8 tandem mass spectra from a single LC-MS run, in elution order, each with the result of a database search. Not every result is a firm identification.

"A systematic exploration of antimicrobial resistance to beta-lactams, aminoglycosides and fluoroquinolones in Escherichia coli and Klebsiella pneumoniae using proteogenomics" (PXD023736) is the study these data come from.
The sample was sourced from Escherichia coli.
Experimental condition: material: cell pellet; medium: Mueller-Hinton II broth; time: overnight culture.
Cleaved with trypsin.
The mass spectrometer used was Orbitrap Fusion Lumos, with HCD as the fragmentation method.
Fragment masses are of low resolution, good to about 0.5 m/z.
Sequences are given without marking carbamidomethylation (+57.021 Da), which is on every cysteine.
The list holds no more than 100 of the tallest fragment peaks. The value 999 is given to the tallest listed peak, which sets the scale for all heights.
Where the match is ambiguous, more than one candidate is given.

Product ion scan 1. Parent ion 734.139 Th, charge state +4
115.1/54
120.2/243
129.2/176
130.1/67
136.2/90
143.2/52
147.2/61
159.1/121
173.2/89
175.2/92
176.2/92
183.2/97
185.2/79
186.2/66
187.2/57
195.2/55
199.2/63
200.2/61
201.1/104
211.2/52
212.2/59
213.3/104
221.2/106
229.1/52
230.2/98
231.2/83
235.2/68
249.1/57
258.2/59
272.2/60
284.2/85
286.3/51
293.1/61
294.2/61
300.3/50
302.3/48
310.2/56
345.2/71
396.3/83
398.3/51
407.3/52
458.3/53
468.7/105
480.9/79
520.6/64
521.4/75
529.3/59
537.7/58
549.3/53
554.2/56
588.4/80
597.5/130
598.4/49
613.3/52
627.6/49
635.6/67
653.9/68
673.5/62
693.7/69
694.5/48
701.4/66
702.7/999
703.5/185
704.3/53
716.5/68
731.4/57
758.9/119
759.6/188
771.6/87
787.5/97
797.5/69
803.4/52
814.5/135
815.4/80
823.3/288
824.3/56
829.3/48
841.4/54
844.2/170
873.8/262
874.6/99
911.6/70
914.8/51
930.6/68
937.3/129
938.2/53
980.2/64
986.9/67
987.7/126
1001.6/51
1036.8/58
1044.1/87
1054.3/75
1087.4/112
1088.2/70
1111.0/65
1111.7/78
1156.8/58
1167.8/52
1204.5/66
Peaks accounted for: immonium F = 120.2, y1 = 175.2, b2 = 212.2, y6++ = 396.3, y10++ = 597.5, y12++ = 702.7, y13++ = 758.9, b15++ or y14-H2O++ = 814.5, y14++ = 823.3, y15++ = 873.8, y16++ = 930.6, y17++ = 987.7, y18++ = 1044.1, y19++ = 1087.4
Call: NPDAQPHSINLTQ(+0.98)LPISEADRLFLSR (confidence 55%); alternatively NPDAQPHSINLTQLPISEADRLFLSR as its M+1 isotope (confidence 25%)

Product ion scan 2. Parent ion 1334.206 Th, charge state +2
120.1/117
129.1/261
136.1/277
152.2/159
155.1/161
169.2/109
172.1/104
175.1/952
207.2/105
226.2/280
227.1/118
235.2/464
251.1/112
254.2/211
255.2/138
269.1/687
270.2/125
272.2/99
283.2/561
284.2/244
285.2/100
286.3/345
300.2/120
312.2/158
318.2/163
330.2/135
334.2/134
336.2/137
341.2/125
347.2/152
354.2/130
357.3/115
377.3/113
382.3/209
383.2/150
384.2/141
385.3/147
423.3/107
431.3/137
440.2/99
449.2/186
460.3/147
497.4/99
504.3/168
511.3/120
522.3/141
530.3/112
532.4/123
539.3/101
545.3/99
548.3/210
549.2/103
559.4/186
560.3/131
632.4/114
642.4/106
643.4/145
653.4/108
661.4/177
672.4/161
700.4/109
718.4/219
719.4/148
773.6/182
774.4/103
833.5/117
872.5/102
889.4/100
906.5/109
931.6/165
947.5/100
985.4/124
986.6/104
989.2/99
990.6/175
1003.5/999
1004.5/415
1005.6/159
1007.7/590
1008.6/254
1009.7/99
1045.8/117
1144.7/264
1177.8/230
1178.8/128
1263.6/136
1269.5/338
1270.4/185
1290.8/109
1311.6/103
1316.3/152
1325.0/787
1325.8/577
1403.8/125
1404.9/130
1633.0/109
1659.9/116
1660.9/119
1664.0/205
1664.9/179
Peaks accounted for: immonium F = 120.1, y1 = 175.1, b2-NH3 = 269.1, y2-H2O = 272.2, b2 = 286.3, y3-NH3 = 330.2, y3 = 347.2, b4-NH3 = 423.3, b4 = 440.2, y4 = 460.3, a5 = 511.3, b5-NH3 = 522.3, b5 = 539.3, y5 = 559.4, a6 = 642.4, b6-NH3 = 653.4, y6 = 672.4, y7 = 773.6, y7 isotope = 774.4, y9-NH3 = 990.6, b9 = 1003.5, b9 isotope = 1004.5, y9 = 1007.7, y9 isotope = 1008.6, y11 = 1177.8, y11 isotope = 1178.8, b11 = 1263.6, y23++ = 1269.5, y12 = 1290.8, precursor-H2O++ = 1325.0, y13 = 1403.8, y13 isotope = 1404.9, b15 = 1659.9, b15 isotope = 1660.9, y15 = 1664.0, y15 isotope = 1664.9
Call: ERPGVMFADMELIGIPHTIVLGDR as its M+1 isotope (confidence 90%)

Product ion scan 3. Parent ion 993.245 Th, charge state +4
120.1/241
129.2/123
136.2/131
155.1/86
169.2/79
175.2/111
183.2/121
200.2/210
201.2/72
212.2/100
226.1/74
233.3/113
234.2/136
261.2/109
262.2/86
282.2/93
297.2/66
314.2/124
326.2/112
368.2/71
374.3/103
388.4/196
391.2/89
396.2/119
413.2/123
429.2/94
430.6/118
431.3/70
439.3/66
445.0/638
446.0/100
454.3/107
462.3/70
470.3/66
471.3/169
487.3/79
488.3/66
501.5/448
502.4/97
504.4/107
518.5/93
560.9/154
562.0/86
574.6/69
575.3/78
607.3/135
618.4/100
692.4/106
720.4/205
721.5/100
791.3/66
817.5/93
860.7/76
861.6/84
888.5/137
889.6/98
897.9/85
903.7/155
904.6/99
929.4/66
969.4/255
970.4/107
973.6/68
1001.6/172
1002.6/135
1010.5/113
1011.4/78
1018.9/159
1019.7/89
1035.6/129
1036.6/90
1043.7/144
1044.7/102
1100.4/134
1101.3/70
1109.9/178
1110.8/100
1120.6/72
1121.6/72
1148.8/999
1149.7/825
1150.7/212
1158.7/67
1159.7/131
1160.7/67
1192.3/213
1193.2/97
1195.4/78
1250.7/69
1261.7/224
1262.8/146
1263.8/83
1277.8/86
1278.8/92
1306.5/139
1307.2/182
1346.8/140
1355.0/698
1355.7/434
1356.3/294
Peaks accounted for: immonium F = 120.1, immonium Y = 136.2, y1 = 175.2, a2 = 183.2, b3 = 282.2, y3 = 374.3, b8++ = 445.0, y4-NH3 = 454.3, y4 = 471.3, b9++ = 501.5, y5 = 618.4, a6 = 692.4, b6 = 720.4, b6 isotope = 721.5, y7 or b7 = 817.5, y14++ = 861.6, b8 = 888.5, b8 isotope = 889.6, a9 = 973.6, b9 = 1001.6, b9 isotope = 1002.6, y9 = 1043.7, y9 isotope = 1044.7, a10 = 1120.6, b10 or y19++ = 1148.8, y10 = 1158.7, b11 = 1261.7, b11 isotope = 1262.8, y24++ = 1355.0
Call: IPAWDHPALFIPGGNSPYVSEQ(+0.98)YRDDLLAQFPQAR (confidence 60%); alternatively IPAWDHPALFIPGGN(+0.98)SPYVSEQYRDDLLAQFPQAR (confidence 15%); alternatively IPAWDHPALFIPGGNSPYVSEQYRDDLLAQ(+0.98)FPQAR (confidence 10%)

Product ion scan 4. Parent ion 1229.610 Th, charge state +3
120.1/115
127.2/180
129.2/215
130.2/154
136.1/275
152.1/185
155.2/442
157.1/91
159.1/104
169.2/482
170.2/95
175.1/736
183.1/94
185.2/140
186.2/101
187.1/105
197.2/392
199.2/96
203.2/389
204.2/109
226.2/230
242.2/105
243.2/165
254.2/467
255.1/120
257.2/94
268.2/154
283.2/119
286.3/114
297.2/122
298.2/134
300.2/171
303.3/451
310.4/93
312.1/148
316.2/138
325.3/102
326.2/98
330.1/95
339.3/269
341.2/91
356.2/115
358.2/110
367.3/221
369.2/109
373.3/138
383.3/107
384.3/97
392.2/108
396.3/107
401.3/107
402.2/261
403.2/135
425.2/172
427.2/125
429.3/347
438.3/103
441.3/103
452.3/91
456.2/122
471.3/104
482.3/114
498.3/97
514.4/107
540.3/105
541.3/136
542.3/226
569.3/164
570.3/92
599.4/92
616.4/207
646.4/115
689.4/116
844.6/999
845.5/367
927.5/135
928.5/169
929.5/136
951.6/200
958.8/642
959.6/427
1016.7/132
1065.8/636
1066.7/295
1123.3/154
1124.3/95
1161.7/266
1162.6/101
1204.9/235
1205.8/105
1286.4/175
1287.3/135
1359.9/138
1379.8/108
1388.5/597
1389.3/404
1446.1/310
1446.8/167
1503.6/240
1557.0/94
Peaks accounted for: immonium F = 120.1, immonium Y = 136.1, y1-H2O = 157.1, y1 or a2 = 175.1, b2-H2O = 185.2, b2 = 203.2, b3-H2O = 298.2, y2 = 303.3, b3 = 316.2, b4 = 373.3, b5-H2O = 452.3, b6 = 569.3, y5-NH3 = 599.4, y5 = 616.4, y7 = 844.6, y7 isotope = 845.5, b10-NH3 = 951.6, y17++ = 1016.7, y18++ = 1065.8, y23++ = 1388.5, y24++ = 1446.1, y25++ = 1503.6
Call: MAIGPVIDNGFYYDVDLDRTLTQ(+0.98)EDVEALEKR (confidence 35%); alternatively MAIGPVIDNGFYYDVDLDRTLTQEDVEALEKR as its M+1 isotope (confidence 35%); alternatively MAIGPVIDN(+0.98)GFYYDVDLDRTLTQEDVEALEKR (confidence 20%)

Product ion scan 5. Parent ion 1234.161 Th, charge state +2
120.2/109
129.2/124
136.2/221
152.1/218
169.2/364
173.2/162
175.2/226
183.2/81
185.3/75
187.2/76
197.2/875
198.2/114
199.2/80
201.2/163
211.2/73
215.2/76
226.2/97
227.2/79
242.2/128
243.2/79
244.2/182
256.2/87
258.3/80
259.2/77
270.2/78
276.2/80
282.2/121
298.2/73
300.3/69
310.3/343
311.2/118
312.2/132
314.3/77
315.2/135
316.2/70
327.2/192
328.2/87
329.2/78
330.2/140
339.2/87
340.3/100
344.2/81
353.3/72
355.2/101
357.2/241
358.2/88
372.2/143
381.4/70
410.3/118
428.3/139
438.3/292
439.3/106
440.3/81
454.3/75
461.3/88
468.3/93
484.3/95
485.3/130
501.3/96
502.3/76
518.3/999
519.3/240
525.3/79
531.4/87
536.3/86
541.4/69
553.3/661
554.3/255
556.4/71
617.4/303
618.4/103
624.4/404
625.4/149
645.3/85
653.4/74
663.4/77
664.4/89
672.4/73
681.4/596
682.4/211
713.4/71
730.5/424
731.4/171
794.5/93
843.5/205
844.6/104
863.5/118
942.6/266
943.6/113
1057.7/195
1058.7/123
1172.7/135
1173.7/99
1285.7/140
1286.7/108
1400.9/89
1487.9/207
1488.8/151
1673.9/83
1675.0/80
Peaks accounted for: a2 = 169.2, y1 = 175.2, b2 = 197.2, y2 = 276.2, a3 = 282.2, b3 = 310.3, a4 = 410.3, b4 = 438.3, b4 isotope = 439.3, y4 = 461.3, y5-NH3 = 501.3, y5 = 518.3, y5 isotope = 519.3, a5 = 525.3, b5-NH3 = 536.3, b5 = 553.3, b5 isotope = 554.3, y6 = 617.4, y6 isotope = 618.4, b6 = 624.4, b6 isotope = 625.4, a7 = 653.4, b7-H2O = 663.4, b7-NH3 = 664.4, b7 = 681.4, b7 isotope = 682.4, y7-NH3 = 713.4, y7 = 730.5, y7 isotope = 731.4, b8 = 794.5, y8 = 843.5, y8 isotope = 844.6, b9-H2O = 863.5, y9 = 942.6, y9 isotope = 943.6, y10 = 1057.7, y10 isotope = 1058.7, y11 = 1172.7, y11 isotope = 1173.7, y12 = 1285.7, y12 isotope = 1286.7, y13 = 1400.9, y14 = 1487.9, y14 isotope = 1488.8, y16 = 1673.9, y16 isotope = 1675.0
Call: (+26.02)-VALQDAGLSVSDIDDVILVGGQTR (confidence 90%)

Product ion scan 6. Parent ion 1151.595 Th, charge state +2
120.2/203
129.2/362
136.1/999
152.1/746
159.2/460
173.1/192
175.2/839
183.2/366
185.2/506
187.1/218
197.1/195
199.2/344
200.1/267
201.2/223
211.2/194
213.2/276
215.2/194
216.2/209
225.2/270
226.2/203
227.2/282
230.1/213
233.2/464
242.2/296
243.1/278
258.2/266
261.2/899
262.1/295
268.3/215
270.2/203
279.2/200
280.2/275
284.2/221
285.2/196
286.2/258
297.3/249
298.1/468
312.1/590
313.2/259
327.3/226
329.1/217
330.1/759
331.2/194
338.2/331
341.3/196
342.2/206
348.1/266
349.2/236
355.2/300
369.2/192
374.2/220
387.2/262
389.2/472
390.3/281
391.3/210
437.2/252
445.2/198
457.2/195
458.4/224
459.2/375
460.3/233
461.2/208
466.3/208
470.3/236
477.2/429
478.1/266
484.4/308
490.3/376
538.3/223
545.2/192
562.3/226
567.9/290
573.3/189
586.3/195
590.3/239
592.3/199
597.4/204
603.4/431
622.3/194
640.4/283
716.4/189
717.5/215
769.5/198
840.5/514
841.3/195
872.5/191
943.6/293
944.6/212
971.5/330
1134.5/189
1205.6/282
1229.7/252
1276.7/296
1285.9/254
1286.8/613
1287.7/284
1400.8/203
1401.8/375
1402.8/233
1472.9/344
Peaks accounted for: y1 = 175.2, b2-H2O = 199.2, b3-H2O = 330.1, b3 = 348.1, b4-H2O = 459.2, b4 = 477.2, y4 = 490.3, a5 = 562.3, y5-NH3 = 586.3, b5 = 590.3, y5 = 603.4, y6 = 716.4, y8 = 872.5, y9 = 943.6, y9 isotope = 944.6, y13 = 1285.9, y14 = 1400.8
Call: ESMEIIQAN(+0.98)GATLAGVLISLDR (confidence 40%)

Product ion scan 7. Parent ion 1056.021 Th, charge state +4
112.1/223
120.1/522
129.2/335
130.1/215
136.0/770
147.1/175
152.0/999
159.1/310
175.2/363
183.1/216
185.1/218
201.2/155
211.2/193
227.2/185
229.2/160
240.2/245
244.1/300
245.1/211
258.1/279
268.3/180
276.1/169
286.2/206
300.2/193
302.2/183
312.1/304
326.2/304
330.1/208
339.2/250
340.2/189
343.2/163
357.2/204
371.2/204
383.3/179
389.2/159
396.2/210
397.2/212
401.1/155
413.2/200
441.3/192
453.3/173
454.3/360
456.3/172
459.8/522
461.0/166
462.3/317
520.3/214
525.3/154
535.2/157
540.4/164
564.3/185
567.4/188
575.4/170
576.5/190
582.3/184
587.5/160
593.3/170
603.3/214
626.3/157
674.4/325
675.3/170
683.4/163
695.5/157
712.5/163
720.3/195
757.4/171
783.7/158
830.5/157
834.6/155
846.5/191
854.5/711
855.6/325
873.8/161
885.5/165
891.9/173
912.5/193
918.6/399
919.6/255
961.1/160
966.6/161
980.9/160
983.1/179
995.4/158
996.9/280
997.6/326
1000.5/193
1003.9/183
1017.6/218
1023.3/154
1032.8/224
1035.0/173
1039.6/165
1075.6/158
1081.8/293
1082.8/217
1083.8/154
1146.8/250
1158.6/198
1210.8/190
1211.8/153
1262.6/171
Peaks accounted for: immonium F = 120.1, immonium Y = 136.0, immonium W = 159.1, y1 = 175.2, b2-H2O = 240.2, b2 = 258.1, y3-H2O = 357.2, y8++ = 459.8, y4 = 462.3, b4 = 520.3, y5 = 575.4, b5-H2O = 603.3, y6 = 674.4, y6 isotope = 675.3, y8 = 918.6, y8 isotope = 919.6, y18++ = 1032.8
Call: EKFDTPN(+0.98)GLAQFFTCDWVAPIDKLTDEYPM(+15.99)VLSTVR (confidence 55%); alternatively EKFDTPNGLAQFFTCDWVAPIDKLTDEYPM(+15.99)VLSTVR as its M+1 isotope (confidence 35%)

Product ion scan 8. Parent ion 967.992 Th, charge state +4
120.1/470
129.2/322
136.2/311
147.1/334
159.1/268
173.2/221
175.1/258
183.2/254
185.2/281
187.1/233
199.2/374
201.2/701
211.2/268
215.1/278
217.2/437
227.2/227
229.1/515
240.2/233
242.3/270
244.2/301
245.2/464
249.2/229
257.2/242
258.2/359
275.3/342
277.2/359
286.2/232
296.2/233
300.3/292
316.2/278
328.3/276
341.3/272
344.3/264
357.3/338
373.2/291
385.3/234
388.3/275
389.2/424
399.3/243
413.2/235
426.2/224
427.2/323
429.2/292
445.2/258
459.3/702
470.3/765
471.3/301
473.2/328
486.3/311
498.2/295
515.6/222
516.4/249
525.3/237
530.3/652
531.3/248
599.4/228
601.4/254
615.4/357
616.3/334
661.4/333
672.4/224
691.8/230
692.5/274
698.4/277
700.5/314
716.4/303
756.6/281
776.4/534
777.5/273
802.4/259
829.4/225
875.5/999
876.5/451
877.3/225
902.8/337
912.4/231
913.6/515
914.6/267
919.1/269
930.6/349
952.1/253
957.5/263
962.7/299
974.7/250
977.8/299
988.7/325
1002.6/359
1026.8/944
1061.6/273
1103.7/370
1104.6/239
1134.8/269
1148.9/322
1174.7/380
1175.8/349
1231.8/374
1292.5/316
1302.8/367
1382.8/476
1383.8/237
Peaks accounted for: immonium F = 120.1, y1-H2O = 129.2, y1 = 147.1, a2 = 173.2, b2-H2O = 183.2, b2 = 201.2, y2-H2O = 257.2, y2 = 275.3, a3 = 286.2, b3-H2O = 296.2, y3 = 388.3, b4 = 429.2, y4 = 459.3, y5 = 530.3, y5 isotope = 531.3, a6 = 601.4, y6 = 661.4, y7 = 776.4, y7 isotope = 777.5, y8 = 875.5, y8 isotope = 876.5, b17++ = 913.6, b10-H2O = 957.5, y9 = 988.7, b19++ = 1026.8, y10 = 1103.7, y10 isotope = 1104.6, b21++ = 1148.9, y11 = 1174.7, y11 isotope = 1175.8
Call: ISLDEAMASGHVKEQ(+0.98)DLVQPFVEGLADIVDMAAIQK (confidence 55%); alternatively ISLDEAMASGHVKEQDLVQPFVEGLADIVDMAAIQK as its M+1 isotope (confidence 20%); alternatively ISLDEAMASGHVKEQDLVQ(+0.98)PFVEGLADIVDMAAIQK (confidence 10%)